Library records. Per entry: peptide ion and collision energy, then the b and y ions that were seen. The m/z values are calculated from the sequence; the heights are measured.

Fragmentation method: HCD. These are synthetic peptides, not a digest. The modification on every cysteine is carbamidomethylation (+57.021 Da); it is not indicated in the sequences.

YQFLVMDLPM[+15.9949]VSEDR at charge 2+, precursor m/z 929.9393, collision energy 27
m/z = 175.119 i = 8 label = y1+
m/z = 290.146 i = 2 label = y2+
m/z = 292.129 i = 68 label = b2+
m/z = 419.188 i = 6 label = y3+
m/z = 439.198 i = 54 label = b3+
m/z = 506.221 i = 14 label = y4+
m/z = 552.282 i = 23 label = b4+
m/z = 605.289 i = 2 label = y5+
m/z = 651.350 i = 15 label = b5+
m/z = 782.391 i = 4 label = b6+
m/z = 849.377 i = 69 label = y7+
m/z = 897.417 i = 6 label = b7+
m/z = 962.461 i = 32 label = y8+
m/z = 1010.502 i = 7 label = b8+
m/z = 1077.488 i = 40 label = y9+
m/z = 1208.529 i = 100 label = y10+
m/z = 1307.597 i = 59 label = y11+
m/z = 1420.681 i = 23 label = y12+
m/z = 1567.750 i = 24 label = y13+

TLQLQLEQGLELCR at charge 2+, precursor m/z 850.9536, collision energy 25
m/z = 175.119 i = 13 label = y1+
m/z = 215.139 i = 19 label = b2+
m/z = 335.150 i = 28 label = y2+
m/z = 343.198 i = 74 label = b3+
m/z = 448.234 i = 35 label = y3+
m/z = 456.282 i = 37 label = b4+
m/z = 559.287 i = 1 label = y9++
m/z = 577.276 i = 46 label = y4+
m/z = 584.340 i = 30 label = b5+
m/z = 623.316 i = 6 label = y10++
m/z = 679.858 i = 8 label = y11++
m/z = 690.360 i = 13 label = y5+
m/z = 697.424 i = 36 label = b6+
m/z = 743.888 i = 47 label = y12++
m/z = 747.382 i = 74 label = y6+
m/z = 800.430 i = 3 label = y13++
m/z = 826.467 i = 17 label = b7+
m/z = 875.440 i = 60 label = y7+
m/z = 954.525 i = 12 label = b8+
m/z = 1004.483 i = 100 label = y8+
m/z = 1011.547 i = 9 label = b9+
m/z = 1117.567 i = 88 label = y9+
m/z = 1124.631 i = 11 label = b10+
m/z = 1245.626 i = 67 label = y10+
m/z = 1253.674 i = 8 label = b11+
m/z = 1358.710 i = 40 label = y11+
m/z = 1366.758 i = 4 label = b12+
m/z = 1486.768 i = 7 label = y12+
m/z = 1526.788 i = 1 label = b13+

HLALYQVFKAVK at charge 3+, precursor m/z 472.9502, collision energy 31
m/z = 147.113 i = 37 label = y1+
m/z = 246.181 i = 10 label = y2+
m/z = 251.150 i = 50 label = b2+
m/z = 296.694 i = 12 label = y5++
m/z = 299.671 i = 8 label = b5++
m/z = 317.218 i = 25 label = y3+
m/z = 322.187 i = 30 label = b3+
m/z = 346.229 i = 7 label = y6++
m/z = 363.700 i = 11 label = b6++
m/z = 410.258 i = 4 label = y7++
m/z = 435.271 i = 100 label = b4+
m/z = 445.313 i = 18 label = y4+
m/z = 548.332 i = 7 label = y9++
m/z = 583.850 i = 21 label = y10++
m/z = 586.335 i = 22 label = b10++
m/z = 592.382 i = 63 label = y5+
m/z = 598.335 i = 59 label = b5+
m/z = 640.392 i = 7 label = y11++
m/z = 691.450 i = 56 label = y6+
m/z = 726.393 i = 34 label = b6+
m/z = 819.509 i = 12 label = y7+
m/z = 825.462 i = 12 label = b7+
m/z = 972.530 i = 5 label = b8+
m/z = 982.572 i = 8 label = y8+